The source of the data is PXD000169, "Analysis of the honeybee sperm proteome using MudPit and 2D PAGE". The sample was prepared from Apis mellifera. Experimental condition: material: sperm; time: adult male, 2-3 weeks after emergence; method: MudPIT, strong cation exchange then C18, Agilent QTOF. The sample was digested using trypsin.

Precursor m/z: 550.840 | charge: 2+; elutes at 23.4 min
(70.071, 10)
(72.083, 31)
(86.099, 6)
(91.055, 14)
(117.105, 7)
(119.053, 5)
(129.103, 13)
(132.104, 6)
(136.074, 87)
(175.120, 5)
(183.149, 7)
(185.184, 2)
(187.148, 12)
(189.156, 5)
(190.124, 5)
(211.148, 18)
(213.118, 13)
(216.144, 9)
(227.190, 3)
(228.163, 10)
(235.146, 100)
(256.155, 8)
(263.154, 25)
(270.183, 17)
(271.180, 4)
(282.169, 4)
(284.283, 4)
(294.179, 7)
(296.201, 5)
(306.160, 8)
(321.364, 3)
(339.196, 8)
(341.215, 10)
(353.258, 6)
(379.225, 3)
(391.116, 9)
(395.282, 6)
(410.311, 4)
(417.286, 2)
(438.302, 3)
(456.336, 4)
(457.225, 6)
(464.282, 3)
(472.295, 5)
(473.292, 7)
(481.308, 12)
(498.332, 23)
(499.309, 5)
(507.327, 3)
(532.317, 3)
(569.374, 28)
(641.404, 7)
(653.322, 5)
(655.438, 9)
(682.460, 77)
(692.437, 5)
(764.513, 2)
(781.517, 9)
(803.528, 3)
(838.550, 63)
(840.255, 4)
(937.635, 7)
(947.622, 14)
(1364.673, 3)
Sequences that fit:
* YVGVLAPLLR: good, 90%
Theoretical neutral mass: 1099.6754 Da
Intensity explained: 63%
Cleavages seen: 7 of 9
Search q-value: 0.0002
Organism: Apis mellifera
Measured neutral mass: 1099.665 Da
Termini: one end was not made by the enzyme
Fragment ions: 72.083 imm(V) | 86.099 imm(L/I) | 136.074 imm(Y) | 175.120 y1 | 183.149 int PL-CO | 211.148 int PL | 235.146 a2 | 270.183 int GVL | 271.180 y2-NH3 | 341.215 int GVLA | 481.308 y4-NH3 | 498.332 y4 | 532.317 b5 | 569.374 y5 | 682.460 y6 | 764.513 y7-NH3 | 781.517 y7 | 838.550 y8 | 937.635 y9